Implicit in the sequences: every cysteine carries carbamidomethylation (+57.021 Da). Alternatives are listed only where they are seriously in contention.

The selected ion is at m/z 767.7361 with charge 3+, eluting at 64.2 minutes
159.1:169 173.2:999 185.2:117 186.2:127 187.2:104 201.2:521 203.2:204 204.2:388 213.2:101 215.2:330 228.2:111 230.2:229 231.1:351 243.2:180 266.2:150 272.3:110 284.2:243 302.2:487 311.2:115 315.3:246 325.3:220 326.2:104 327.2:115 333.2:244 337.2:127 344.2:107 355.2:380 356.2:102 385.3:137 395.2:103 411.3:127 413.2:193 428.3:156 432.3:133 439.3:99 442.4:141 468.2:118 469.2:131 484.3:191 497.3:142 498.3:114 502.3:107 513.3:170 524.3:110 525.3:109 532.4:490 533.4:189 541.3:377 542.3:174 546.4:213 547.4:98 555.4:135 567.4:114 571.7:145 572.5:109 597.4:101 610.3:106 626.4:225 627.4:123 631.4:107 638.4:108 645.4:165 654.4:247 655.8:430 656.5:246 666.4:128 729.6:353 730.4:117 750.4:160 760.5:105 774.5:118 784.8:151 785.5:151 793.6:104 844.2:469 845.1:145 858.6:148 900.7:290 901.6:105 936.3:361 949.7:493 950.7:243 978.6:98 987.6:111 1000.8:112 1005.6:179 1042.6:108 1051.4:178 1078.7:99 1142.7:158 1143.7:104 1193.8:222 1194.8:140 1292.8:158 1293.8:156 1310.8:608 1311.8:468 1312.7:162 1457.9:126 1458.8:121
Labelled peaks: [(173.2, "a2"), (201.2, "b2"), (204.2, "y2"), (284.2, "b3-H2O"), (302.2, "b3"), (333.2, "y3"), (413.2, "b4-H2O"), (432.3, "y4"), (484.3, "b5-H2O"), (502.3, "b5"), (546.4, "y5"), (547.4, "y5 13C"), (597.4, "b6-H2O"), (645.4, "y6"), (655.8, "y12++"), (729.6, "y13++"), (793.6, "y14++"), (844.2, "y15++"), (858.6, "y8"), (900.7, "y16++"), (936.3, "y17++"), (987.6, "y9-H2O"), (1000.8, "y18++"), (1005.6, "y9"), (1051.4, "y19++"), (1142.7, "y10"), (1143.7, "y10 13C"), (1310.8, "y12"), (1311.8, "y12 13C"), (1457.9, "y13"), (1458.8, "y13 13C")]
Match: SLTEALTQFPAHFNVVNVEGK (0.99)
Molecular formula: C104H161N27O32 | Monoisotopic mass: 2300.1801 Da | Precursor error: +2.8 ppm | Share of listed intensity explained: 42% | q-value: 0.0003 | Protein match: Mitochondrial 3' processome subunit 3 (MPSS3, A0A120KVW2) | Location: 402-422

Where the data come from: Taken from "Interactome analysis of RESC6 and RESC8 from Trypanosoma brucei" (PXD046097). Sample species: Trypanosoma brucei. The study asks how the organizer protein RESC14 shapes protein interactions within the RNA editing substrate binding complex in Trypanosoma brucei mitochondria. RESC6 and RESC8 were TurboID-tagged in a RESC14 RNAi background, biotinylated mitochondrial proteins were pulled down with streptavidin, and the parental 29-13 cells served as the negative control. Experimental condition: strain: procyclic form 29-13; material: mitochondrial extract; extract: streptavidin pulldown of biotinylated proteins; genotype: RESC6-TurboID, RESC14 RNAi. Protein cleavage by trypsin. Recorded with HCD fragmentation (instrument: Orbitrap Fusion Lumos). Fragment masses are of low resolution, good to about 0.5 m/z.